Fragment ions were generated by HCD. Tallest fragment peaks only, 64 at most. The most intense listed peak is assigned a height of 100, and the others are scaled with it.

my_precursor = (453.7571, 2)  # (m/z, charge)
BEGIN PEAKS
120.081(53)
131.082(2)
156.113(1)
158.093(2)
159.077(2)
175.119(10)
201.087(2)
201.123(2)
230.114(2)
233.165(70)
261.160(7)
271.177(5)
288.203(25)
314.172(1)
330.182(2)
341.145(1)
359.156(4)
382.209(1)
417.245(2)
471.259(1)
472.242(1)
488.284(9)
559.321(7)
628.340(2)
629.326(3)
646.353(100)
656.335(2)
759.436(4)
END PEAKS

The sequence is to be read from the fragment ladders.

For precursor m/z 453.7571 and charge 2+: neutral mass 905.500 Da.

y series, C-terminal residue first, counted from water plus a proton (19.018):
y1 175.119: +156.101 = R
y2 288.203: +113.084 = L/I
y3 417.245: +129.042 = E
y4 488.284: +71.039 = A
y5 559.321: +71.037 = A
y6 646.353: +87.032 = S
y7 759.436: +113.083 = L/I
Whole peptide (MH+) minus the last y ion: 147.07 = F

The assignment is FISAAELR, and calculation gives its mass as 905.497 Da. The ladders do not distinguish L from I.

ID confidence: 99%
Peak identities: 120.08 = imm. F | 131.08 = int. SA-CO | 158.09 = y1-NH3 | 159.08 = int. SA | 175.12 = y1 | 201.09 = int. AE | 201.12 = int. IS | 230.11 = int. SAA | 233.17 = a2 | 261.16 = b2 | 271.18 = y2-NH3 | 288.20 = y2 | 314.17 = int. AEL | 330.18 = b3-H2O | 359.16 = int. SAAE | 417.25 = y3 | 471.26 = y4-NH3 | 488.28 = y4 | 559.32 = y5 | 628.34 = y6-H2O | 629.33 = y6-NH3 | 646.35 = y6 | 759.44 = y7